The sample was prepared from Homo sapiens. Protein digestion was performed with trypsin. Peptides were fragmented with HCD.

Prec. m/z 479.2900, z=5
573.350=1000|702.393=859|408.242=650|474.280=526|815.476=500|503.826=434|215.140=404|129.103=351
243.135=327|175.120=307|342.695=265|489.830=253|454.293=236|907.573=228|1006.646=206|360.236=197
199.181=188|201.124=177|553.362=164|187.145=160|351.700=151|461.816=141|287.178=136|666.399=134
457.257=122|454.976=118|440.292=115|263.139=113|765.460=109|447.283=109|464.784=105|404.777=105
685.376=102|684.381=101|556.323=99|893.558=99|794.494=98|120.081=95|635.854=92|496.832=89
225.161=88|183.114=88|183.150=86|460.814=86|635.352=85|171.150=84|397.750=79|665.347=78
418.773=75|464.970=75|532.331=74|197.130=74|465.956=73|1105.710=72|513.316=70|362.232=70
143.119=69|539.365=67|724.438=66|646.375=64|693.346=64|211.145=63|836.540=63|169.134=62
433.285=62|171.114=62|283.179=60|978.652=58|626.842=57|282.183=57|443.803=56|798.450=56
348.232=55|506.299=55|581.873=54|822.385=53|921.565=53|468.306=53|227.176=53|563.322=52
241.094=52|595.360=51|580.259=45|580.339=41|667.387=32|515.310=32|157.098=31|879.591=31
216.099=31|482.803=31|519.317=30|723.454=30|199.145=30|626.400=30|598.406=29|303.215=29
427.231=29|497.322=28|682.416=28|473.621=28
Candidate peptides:
1) IKDRLPLAVVGSNTIIEVNGKR 98%
Chemical formula: C105H186N32O31
Monoisotopic mass: 2391.3962 Da
Mass error: +7.3 ppm
Protein match: Septin-7 (SEPTIN7, Q16181)
Protein positions: 240-261
Neutral mass: 2391.414 Da
Order not shown by the fragments: I1-R4, S12-N13
Explained peaks: y5 at 573.350, y6 at 702.393, y7^2 at 408.242, y4 at 474.280, y7 at 815.476, b9^2 at 503.826, int. TI at 215.140, int. VG-CO at 129.103, int. IE at 243.135, y1 at 175.120, y6-H2O^2 at 342.695, b8^2 at 454.293, b8 at 907.573, b9 at 1006.646, y3 at 360.236, int. II-CO at 199.181, b10^2 at 553.362, int. TI-CO at 187.145, y6^2 at 351.700, y5^2 at 287.178, y4-NH3 at 457.257, y8^2 at 464.784, y6-H2O at 684.381, y5-NH3 at 556.323, y12-H2O^2 M+1 at 635.854, b2-NH3 at 225.161, int. LP-CO at 183.150, y12-H2O^2 at 635.352, int. VV-CO at 171.150, b7^2 at 418.773, int. TI-H2O at 197.130, b10 at 1105.710, b4 at 513.316, b6^2 at 362.232, int. AV-CO at 143.119, int. LP at 211.145, b7 at 836.540, int. AV at 171.114, a9 at 978.652, int. PLA at 282.183, y7-NH3 at 798.450, y9-H2O^2 at 506.299, b11^2 at 581.873, int. II at 227.176, y10-H2O^2 at 563.322, y9^2 at 515.310, int. VG at 157.098, int. NT at 216.099, b6 at 723.454, int. VV at 199.145, b5 at 626.400, a5 at 598.406, y2 at 303.215, b13^2 at 682.416